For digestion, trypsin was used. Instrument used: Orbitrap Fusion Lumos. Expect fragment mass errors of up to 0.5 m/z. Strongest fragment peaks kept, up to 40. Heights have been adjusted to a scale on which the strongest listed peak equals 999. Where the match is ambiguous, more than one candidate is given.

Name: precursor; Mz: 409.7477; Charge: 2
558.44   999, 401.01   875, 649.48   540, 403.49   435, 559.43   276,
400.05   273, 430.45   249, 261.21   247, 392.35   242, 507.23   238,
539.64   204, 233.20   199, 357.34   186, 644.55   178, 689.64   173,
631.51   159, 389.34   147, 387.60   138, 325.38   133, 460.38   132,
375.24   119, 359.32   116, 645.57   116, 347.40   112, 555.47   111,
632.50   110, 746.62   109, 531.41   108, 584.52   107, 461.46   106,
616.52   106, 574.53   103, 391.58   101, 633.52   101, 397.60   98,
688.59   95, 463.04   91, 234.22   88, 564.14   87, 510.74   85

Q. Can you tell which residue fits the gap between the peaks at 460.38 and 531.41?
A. Taking the difference yields 71.03, in agreement with alanine (A), residue mass 71.04.

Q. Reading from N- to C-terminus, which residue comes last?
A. R, that is, arginine.

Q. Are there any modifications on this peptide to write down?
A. Nope.

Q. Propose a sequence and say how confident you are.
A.
#1 IFQAALR | 0.99

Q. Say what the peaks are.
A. 233.20 is a2 | 261.21 is b2 | 359.32 is y3 | 389.34 is b3 | 401.01 is precursor-18^2 | 430.45 is y4 | 460.38 is b4 | 531.41 is b5 | 558.44 is y5 | 559.43 is y5 isotope | 644.55 is b6

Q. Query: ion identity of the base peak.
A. The peak at m/z 558.44 is y5: the last 5 residues (QAALR), charge 1+.

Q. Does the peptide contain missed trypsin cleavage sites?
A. No site was missed.